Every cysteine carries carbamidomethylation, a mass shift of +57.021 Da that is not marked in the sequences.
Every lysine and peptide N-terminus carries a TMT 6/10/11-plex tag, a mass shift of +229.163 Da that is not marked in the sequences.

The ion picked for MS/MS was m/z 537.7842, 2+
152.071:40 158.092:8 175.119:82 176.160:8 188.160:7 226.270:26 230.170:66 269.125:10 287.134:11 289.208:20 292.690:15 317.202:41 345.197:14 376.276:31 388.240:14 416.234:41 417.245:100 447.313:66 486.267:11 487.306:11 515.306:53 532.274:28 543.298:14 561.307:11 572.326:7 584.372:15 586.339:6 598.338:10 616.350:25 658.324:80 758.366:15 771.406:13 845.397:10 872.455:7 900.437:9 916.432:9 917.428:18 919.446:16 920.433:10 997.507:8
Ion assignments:
- 158.092: y_1-NH3+
- 175.119: y_1+
- 230.170: whole tag
- 287.134: y_2-NH3+
- 289.208: a_1+
- 317.202: b_1+
- 417.245: y_3+
- 515.306: a_3+
- 532.274: y_4+
- 543.298: b_3+
- 658.324: b_4+
- 758.366: y_6+
- 771.406: b_5+
Peptide call: SPEDLER (high, 98%)
Formula: C42[13C]4H76N11[15N]O17
Precursor error: -1.6 ppm
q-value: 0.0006
Stretches of unproven order: P2-E3

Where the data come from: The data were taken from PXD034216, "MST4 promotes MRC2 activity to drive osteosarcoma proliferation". This one is from Homo sapiens. The sample: strain: SaOS-2; material: osteosarcoma cells; tmt mix: MST4 overexpression and empty vector control, three replicates each. The digestion used trypsin. These are HCD spectra acquired on Orbitrap Fusion.